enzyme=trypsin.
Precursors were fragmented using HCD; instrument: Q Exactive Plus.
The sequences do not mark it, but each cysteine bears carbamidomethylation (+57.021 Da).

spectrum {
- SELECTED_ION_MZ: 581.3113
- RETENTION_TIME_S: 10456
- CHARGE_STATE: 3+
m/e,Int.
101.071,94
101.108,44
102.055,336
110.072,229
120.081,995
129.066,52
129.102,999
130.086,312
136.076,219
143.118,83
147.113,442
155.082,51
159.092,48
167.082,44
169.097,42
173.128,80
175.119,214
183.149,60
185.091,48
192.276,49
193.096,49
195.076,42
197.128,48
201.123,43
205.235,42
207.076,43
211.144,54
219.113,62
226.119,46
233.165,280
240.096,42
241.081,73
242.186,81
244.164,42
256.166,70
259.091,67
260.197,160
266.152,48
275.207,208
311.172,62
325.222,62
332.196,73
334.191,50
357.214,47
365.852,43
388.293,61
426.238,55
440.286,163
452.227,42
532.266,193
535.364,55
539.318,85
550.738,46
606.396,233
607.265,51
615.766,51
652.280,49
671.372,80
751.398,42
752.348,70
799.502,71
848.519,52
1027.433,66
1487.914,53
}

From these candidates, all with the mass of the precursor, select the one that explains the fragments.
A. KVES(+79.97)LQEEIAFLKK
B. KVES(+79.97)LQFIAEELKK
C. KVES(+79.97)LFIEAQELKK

A fits best. In terms of matched b and y ions, the counts are 7 for A, 4 for B and 4 for C.

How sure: 99%
Fragment ions:
* 101.071 = imm Q
* 101.108 = a1+
* 102.055 = imm E
* 120.081 = imm F
* 129.102 = y1-H2O+
* 130.086 = y1-NH3+
* 147.113 = y1+
* 211.144 = b2-NH3+
* 275.207 = y2+
* 332.196 = int. IAF
* 334.191 = b6-H3PO4++
* 357.214 = b3+
* 388.293 = y3+
* 426.238 = b4-H3PO4+
* 535.364 = y4+
* 539.318 = b5-H3PO4+
* 606.396 = y5+
* 848.519 = y7+